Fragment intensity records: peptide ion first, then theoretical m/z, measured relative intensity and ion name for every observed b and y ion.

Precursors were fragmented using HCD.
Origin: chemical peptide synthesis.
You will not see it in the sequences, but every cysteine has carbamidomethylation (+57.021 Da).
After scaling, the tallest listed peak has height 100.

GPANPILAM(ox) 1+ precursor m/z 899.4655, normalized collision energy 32
155.081;12 "b2"
166.053;23 "y1"
226.119;14 "b3"
237.090;21 "y2"
340.162;75 "b4"
350.174;33 "y3"
437.214;22 "b5"
463.258;4 "y4"
550.298;51 "b6"
560.311;100 "y5"
663.382;53 "b7"
674.354;5 "y6"
734.420;25 "b8"

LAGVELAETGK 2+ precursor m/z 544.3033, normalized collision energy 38
147.113;11 "y1"
185.128;100 "b2"
204.134;30 "y2"
242.150;83 "b3"
305.182;96 "y3"
341.218;5 "b4"
434.225;36 "y4"
470.261;12 "b5"
505.262;49 "y5"
618.346;34 "y6"
747.388;40 "y7"
846.457;5 "y8"
903.478;35 "y9"
974.515;17 "y10"

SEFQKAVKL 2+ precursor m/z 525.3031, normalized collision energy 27
132.102;11 "y1"
217.082;100 "b2"
260.197;74 "y2"
343.732;1 "y6++"
359.265;10 "y3"
364.150;15 "b3"
417.266;94 "y7++"
430.302;17 "y4"
459.756;16 "b8++"
481.787;17 "y8++"
492.209;13 "b4"
558.397;31 "y5"
620.304;9 "b5"
686.456;24 "y6"
691.341;36 "b6"
790.409;96 "b7"
833.524;60 "y7"
918.504;5 "b8"

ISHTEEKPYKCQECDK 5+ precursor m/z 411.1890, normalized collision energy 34
147.113;38 "y1"
201.123;3 "b2"
262.140;28 "y2"
409.843;32 "y9+++"
420.155;4 "y6++"
422.170;46 "y3"
484.202;28 "y7++"
538.569;3 "y12+++"
551.213;24 "y4"
565.734;36 "y8++"
572.252;7 "y13+++"
614.260;100 "y9++"
678.308;7 "y10++"
679.272;14 "y5"
807.350;5 "y12++"
839.302;61 "y6"
967.397;34 "y7"
1130.460;20 "y8"
1227.513;7 "y9"

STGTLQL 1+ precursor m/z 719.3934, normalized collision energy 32
189.087;34 "b2"
260.160;84 "y2"
347.156;100 "b4"
373.245;22 "y3"
460.240;46 "b5"
588.299;22 "b6"

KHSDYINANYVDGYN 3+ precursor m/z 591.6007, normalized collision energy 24
133.061;100 "y1"
266.161;2 "b2"
296.124;7 "y2"
353.146;2 "y3"
429.709;2 "b7++"
465.227;3 "b8++"
468.173;2 "y4"
522.249;12 "b9++"
567.241;2 "y5"
603.781;29 "b10++"
631.283;4 "b5"
653.315;15 "b11++"
710.828;15 "b12++"
739.339;48 "b13++"
744.367;5 "b6"
820.871;36 "b14++"
858.410;2 "b7"
929.448;3 "b8"
1043.490;4 "b9"
1206.554;3 "b10"
1477.671;1 "b13"

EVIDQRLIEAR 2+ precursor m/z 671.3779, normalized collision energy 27
175.119;11 "y1"
229.118;5 "b2"
246.156;49 "y2"
375.199;4 "y3"
443.267;100 "y7++"
488.283;4 "y4"
500.780;3 "y8++"
548.803;4 "b9++"
557.322;3 "y9++"
601.367;6 "y5"
606.857;15 "y10++"
741.389;2 "b6"
967.557;3 "b8"
1096.600;41 "b9"
1167.637;7 "b10"

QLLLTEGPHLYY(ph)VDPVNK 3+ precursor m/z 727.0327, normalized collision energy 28
147.113;6 "y1"
242.150;24 "b2"
261.156;30 "y2"
355.234;18 "b3"
457.277;100 "y4"
664.308;4 "y10++"
671.372;3 "y6"
712.834;8 "y11++"
741.345;26 "y12++"
805.866;9 "y13++"
856.390;61 "y14++"
912.932;43 "y15++"
914.402;5 "y7"
969.474;41 "y16++"
1077.465;12 "y8"
1190.549;2 "y9"
1481.682;11 "y12"

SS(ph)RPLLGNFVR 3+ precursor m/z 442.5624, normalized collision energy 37
175.119;50 "y1"
274.187;20 "y2"
421.256;27 "y3"
508.192;3 "b4"
535.299;26 "y4"
592.320;100 "y5"
621.276;5 "b5"
705.404;19 "y6"
818.488;2 "y7"
915.541;5 "y8"